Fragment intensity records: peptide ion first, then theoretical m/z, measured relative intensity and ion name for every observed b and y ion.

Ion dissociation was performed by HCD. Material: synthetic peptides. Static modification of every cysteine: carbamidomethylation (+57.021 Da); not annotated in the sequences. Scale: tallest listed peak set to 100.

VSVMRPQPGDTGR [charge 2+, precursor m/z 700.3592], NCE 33
peak 333.188 / 100 y3
peak 1067.530 / 74 b10
peak 827.401 / 40 y8
peak 573.318 / 17 b5
peak 798.429 / 10 b7
peak 602.289 / 9 y6
peak 187.108 / 9 b2
peak 1225.599 / 6 b12
peak 286.176 / 4 b3
peak 232.140 / 3 y2
peak 414.204 / 3 y8++
peak 607.309 / 2 y11++
peak 492.254 / 2 y9++
peak 557.775 / 2 y10++
peak 650.825 / 2 y12++
peak 448.215 / 2 y4
peak 952.503 / 1 b9

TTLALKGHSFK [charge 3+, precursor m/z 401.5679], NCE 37
peak 147.113 / 100 y1
peak 575.294 / 74 y5
peak 703.389 / 52 y6
peak 444.259 / 40 y8++
peak 381.213 / 38 y3
peak 518.272 / 25 y4
peak 203.103 / 25 b2
peak 887.510 / 23 y8
peak 408.740 / 23 y7++
peak 352.198 / 19 y6++
peak 294.181 / 17 y2

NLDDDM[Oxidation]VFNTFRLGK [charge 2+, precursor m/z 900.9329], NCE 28
peak 982.547 / 100 y8
peak 835.478 / 60 y7
peak 787.369 / 51 y13++
peak 228.134 / 47 b2
peak 729.856 / 37 y12++
peak 1081.615 / 36 y9
peak 721.436 / 34 y6
peak 473.319 / 27 y4
peak 620.388 / 26 y5
peak 1573.732 / 24 y13
peak 317.218 / 23 y3
peak 672.342 / 22 y11++
peak 843.911 / 20 y14++
peak 204.134 / 20 y2
peak 573.215 / 19 b5
peak 1228.651 / 19 y10
peak 720.250 / 18 b6
peak 819.319 / 15 b7
peak 1343.678 / 14 y11
peak 343.161 / 14 b3
peak 458.188 / 13 b4
peak 614.829 / 12 y10++
peak 1458.705 / 12 y12
peak 147.113 / 9 y1
peak 1484.647 / 9 b12
peak 966.387 / 5 b8
peak 742.827 / 5 b12++
peak 1080.430 / 4 b9
peak 1597.732 / 3 b13
peak 827.880 / 2 b14++
peak 1654.753 / 2 b14
peak 1181.478 / 2 b10

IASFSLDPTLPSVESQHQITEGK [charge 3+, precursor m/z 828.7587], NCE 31
peak 875.952 / 100 y16++
peak 1439.713 / 100 y13
peak 720.360 / 82 y13++
peak 185.128 / 41 b2
peak 272.160 / 28 b3
peak 204.134 / 24 y2
peak 933.466 / 24 y17++
peak 434.225 / 23 y4
peak 776.902 / 22 y14++
peak 1027.517 / 19 y9
peak 812.426 / 17 y7
peak 1033.524 / 15 y19++
peak 1156.559 / 15 y10
peak 675.367 / 14 y6
peak 147.113 / 13 y1
peak 734.372 / 9 b7
peak 506.261 / 8 b5
peak 547.309 / 8 y5
peak 990.008 / 8 y18++
peak 333.177 / 7 y3
peak 940.485 / 7 y8
peak 628.318 / 7 y11++
peak 1342.660 / 7 y12
peak 619.345 / 5 b6

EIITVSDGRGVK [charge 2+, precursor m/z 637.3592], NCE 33
peak 718.384 / 100 y7
peak 918.500 / 89 y9
peak 243.134 / 54 b2
peak 817.453 / 46 y8
peak 516.325 / 44 y5
peak 1031.584 / 35 y10
peak 631.352 / 26 y6
peak 147.113 / 20 y1
peak 246.181 / 12 y2
peak 459.754 / 12 y9++
peak 457.266 / 9 b4
peak 356.218 / 9 b3
peak 409.230 / 7 y8++
peak 1028.537 / 7 b10
peak 359.696 / 3 y7++
peak 1127.605 / 3 b11
peak 572.838 / 3 y11++

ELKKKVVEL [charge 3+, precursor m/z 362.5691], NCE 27
peak 132.102 / 100 y1
peak 243.134 / 36 b2
peak 477.803 / 23 b8++
peak 413.281 / 23 b7++
peak 422.287 / 4 y7++
peak 726.487 / 3 b6
peak 825.556 / 3 b7
peak 499.324 / 3 b4
peak 363.747 / 2 b6++
peak 627.419 / 2 b5
peak 715.471 / 1 y6
peak 371.229 / 1 b3
peak 261.145 / 1 y2

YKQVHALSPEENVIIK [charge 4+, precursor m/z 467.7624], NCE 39
peak 147.113 / 100 y1
peak 260.197 / 68 y2
peak 464.256 / 47 b8++
peak 373.281 / 38 y3
peak 364.198 / 27 b6++
peak 328.679 / 18 b5++
peak 292.166 / 15 b2
peak 727.389 / 15 b6
peak 586.392 / 14 y5
peak 420.740 / 14 b7++
peak 927.505 / 13 b8
peak 656.352 / 13 b5
peak 472.349 / 11 y4
peak 715.435 / 9 y6
peak 187.144 / 9 y3++
peak 577.304 / 8 b10++
peak 420.224 / 8 b3
peak 840.473 / 7 b7
peak 512.782 / 7 b9++
peak 519.293 / 4 b4
peak 1153.600 / 3 b10
peak 385.205 / 3 b10+++
peak 1282.643 / 2 b11
peak 243.134 / 2 b6+++

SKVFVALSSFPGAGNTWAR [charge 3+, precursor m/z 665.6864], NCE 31
peak 465.233 / 100 y9++
peak 929.459 / 92 y9
peak 832.406 / 51 y8
peak 704.347 / 30 y6
peak 775.385 / 17 y7
peak 175.119 / 13 y1
peak 632.377 / 13 b6
peak 647.326 / 11 y5
peak 919.525 / 9 b9
peak 216.134 / 7 b2
peak 533.283 / 7 y4
peak 561.340 / 6 b5
peak 432.235 / 6 y3
peak 745.461 / 5 b7
peak 538.767 / 5 y10++
peak 1066.593 / 5 b10
peak 462.271 / 5 b4
peak 246.156 / 3 y2
peak 373.234 / 3 b7++
peak 1076.527 / 2 y10
peak 267.145 / 2 y4++
peak 315.203 / 2 b3

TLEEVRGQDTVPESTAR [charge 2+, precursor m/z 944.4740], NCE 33
peak 860.447 / 100 y8
peak 1028.501 / 96 b9
peak 708.365 / 84 y13++
peak 1228.617 / 61 b11
peak 660.331 / 59 y6
peak 1160.554 / 57 y11
peak 175.119 / 37 y1
peak 772.887 / 36 y14++
peak 434.236 / 36 y4
peak 1454.712 / 29 b13
peak 473.224 / 17 b4
peak 759.400 / 15 y7
peak 658.831 / 15 y12++
peak 913.474 / 14 b8
peak 1129.548 / 14 b10
peak 1713.829 / 13 b16
peak 344.182 / 13 b3
peak 728.394 / 13 b6
peak 215.139 / 11 b2
peak 785.415 / 11 b7

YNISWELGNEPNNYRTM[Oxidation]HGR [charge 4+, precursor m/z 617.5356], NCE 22
peak 631.296 / 100 y10++
peak 781.350 / 39 y13++
peak 278.114 / 20 b2
peak 421.200 / 20 y10+++
peak 752.839 / 19 y12++
peak 793.352 / 16 b6
peak 695.818 / 13 y11++
peak 837.892 / 13 y14++
peak 558.930 / 12 y14+++
peak 664.309 / 10 b5
peak 692.982 / 10 y17+++
peak 730.676 / 9 y18+++
peak 521.236 / 7 y13+++
peak 391.198 / 7 b3
peak 663.971 / 6 y16+++
peak 502.229 / 5 y12+++
peak 902.413 / 5 y15++
peak 478.230 / 5 b4
peak 601.945 / 5 y15+++
peak 906.436 / 4 b7
peak 1206.543 / 3 b10
peak 516.235 / 3 y4
peak 963.457 / 2 b8
peak 1077.500 / 2 b9
peak 525.749 / 2 y8++
peak 582.770 / 2 y9++
peak 464.214 / 2 y11+++
peak 1038.969 / 1 y17++
peak 768.691 / 1 y19+++

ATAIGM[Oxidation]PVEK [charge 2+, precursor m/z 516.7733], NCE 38
peak 472.277 / 100 y4
peak 676.333 / 61 y6
peak 173.092 / 29 b2
peak 276.155 / 22 y2
peak 789.417 / 18 y7
peak 860.455 / 12 y8
peak 147.113 / 9 y1
peak 619.312 / 6 y5
peak 375.224 / 5 y3
peak 244.129 / 5 b3
peak 395.212 / 2 y7++
peak 658.323 / 1 b7
peak 357.213 / 1 b4
peak 310.160 / 1 y5++

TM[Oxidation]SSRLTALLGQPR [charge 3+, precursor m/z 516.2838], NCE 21
peak 457.252 / 100 y4
peak 649.881 / 72 y12++
peak 570.336 / 50 y5
peak 489.258 / 46 b9++
peak 432.716 / 28 b8++
peak 545.800 / 25 b10++
peak 977.508 / 24 b9
peak 864.424 / 20 b8
peak 397.197 / 13 b7++
peak 683.420 / 13 y6
peak 249.090 / 11 b2
peak 285.672 / 10 y5++
peak 754.457 / 8 y7
peak 342.214 / 8 y6++
peak 723.398 / 8 y13++
peak 400.230 / 5 y3
peak 272.172 / 5 y2
peak 574.311 / 5 b11++
peak 793.387 / 3 b7
peak 606.365 / 3 y11++
peak 346.673 / 3 b6++
peak 692.340 / 2 b6
peak 638.340 / 1 b12++